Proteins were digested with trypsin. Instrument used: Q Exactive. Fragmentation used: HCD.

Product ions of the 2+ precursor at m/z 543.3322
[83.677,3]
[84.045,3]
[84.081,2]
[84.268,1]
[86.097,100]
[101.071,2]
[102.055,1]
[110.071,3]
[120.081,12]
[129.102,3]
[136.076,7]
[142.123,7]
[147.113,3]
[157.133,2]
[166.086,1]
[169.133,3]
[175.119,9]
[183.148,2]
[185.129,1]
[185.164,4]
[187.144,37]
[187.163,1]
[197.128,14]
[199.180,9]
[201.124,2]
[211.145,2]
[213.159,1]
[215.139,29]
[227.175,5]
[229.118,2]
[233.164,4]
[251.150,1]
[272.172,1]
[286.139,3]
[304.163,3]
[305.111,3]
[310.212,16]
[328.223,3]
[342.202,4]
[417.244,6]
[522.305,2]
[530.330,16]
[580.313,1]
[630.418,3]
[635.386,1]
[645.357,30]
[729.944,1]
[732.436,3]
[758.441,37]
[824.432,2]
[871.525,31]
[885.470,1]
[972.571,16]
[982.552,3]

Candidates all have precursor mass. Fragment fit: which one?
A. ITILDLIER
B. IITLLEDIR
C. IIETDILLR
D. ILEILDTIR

A
Matched ions (b and y): 10 for A, 6 for B, 3 for C and 3 for D.

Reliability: 99%
Assigned peaks: 84.045 is immonium E-H2O, 86.097 is immonium L/I, 102.055 is immonium E, 175.119 is y1, 187.144 is a2, 197.128 is b2-H2O, 199.180 is internal IL-CO, 201.124 is internal LD-CO, 215.139 is b2, 227.175 is internal IL, 229.118 is internal LD, 304.163 is y2, 310.212 is b3-H2O, 328.223 is b3, 342.202 is internal ILD, 417.244 is y3, 530.330 is y4, 645.357 is y5, 758.441 is y6, 871.525 is y7, 972.571 is y8